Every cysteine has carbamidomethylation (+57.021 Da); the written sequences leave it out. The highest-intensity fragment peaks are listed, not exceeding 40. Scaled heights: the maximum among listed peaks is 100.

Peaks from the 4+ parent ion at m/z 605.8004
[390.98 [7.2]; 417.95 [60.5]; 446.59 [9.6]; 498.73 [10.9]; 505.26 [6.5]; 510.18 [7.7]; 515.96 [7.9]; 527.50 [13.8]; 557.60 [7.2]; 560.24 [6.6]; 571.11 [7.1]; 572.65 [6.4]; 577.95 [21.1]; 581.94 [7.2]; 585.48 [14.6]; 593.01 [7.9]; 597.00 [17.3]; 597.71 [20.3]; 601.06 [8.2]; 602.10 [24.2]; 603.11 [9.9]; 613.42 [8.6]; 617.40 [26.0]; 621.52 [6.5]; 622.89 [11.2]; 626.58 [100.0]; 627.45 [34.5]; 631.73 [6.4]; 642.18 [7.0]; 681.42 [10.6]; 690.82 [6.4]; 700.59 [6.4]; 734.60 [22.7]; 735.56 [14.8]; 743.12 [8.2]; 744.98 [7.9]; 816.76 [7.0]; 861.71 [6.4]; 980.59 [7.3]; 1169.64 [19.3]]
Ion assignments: y4 = 510.18, y12++ = 577.95, y13++ = 626.58, y13+++ = 417.95, y14++ = 690.82, y15++ = 734.60, y18+++ = 571.11, b7 = 613.42, b13 = 1169.64, b13++ = 585.48, y13-H2O++ = 617.40
Candidate: GKVEAAGPGGESEPTGSGGTLAHTPR
Conf.: probable, 90%
Elemental formula: C100H162N32O38
Precursor mass error: -0.1 ppm
Matched intensity: 49%
Backbone bonds with an ion: 7 of 25
Source protein: Histone-lysine N-methyltransferase 2B (KMT2B, Q9UMN6)
Taxon: Homo sapiens
Observed mass: 2419.172 Da

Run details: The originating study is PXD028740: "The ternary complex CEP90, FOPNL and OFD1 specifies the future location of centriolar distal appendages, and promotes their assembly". The biological material was derived from Homo sapiens. Sample details: strain: HEK293 Flp-In T-REx; material: centrosome-nucleus complexes; extract: streptavidin pull-down (BioID). Protein digestion was performed with trypsin. Fragmentation by CID; spectra measured on Orbitrap Fusion. Fragment masses are of low resolution, good to about 0.5 m/z.